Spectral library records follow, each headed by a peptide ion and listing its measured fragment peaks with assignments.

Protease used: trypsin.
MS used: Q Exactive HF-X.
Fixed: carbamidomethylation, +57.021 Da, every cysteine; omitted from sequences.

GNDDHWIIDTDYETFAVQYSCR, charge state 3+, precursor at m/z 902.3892
101.071: 129 (imm(Q)) | 102.055: 122 (imm(E)) | 110.072: 204 (imm(H)) | 120.081: 764 (imm(F)) | 129.102: 999 | 130.086: 283 | 136.076: 933 (imm(Y)) | 143.118: 109 (AV-CO internal) | 147.113: 441 | 159.092: 130 (imm(W))
171.113: 105 (AV internal) | 173.128: 159 | 175.119: 185 (y1) | 183.149: 166 | 201.087: 197 | 211.144: 99 | 213.087: 127 | 227.103: 117 | 244.165: 247 | 248.160: 319
292.129: 105 (QY internal) | 348.155: 183 | 361.244: 144 | 422.181: 196 (y3) | 585.245: 361 (y4) | 713.304: 495 (y5) | 725.265: 149 (b6) | 801.957: 116 | 812.372: 486 (y6) | 838.347: 283 (b7)
883.408: 502 (y7) | 893.490: 220 | 951.431: 194 (b8) | 1030.477: 246 (y8) | 1131.524: 275 (y9) | 1226.684: 112 | 1282.531: 212 (b11) | 1441.748: 195 | 1442.751: 352 | 1555.839: 127
Chance of being right: 99%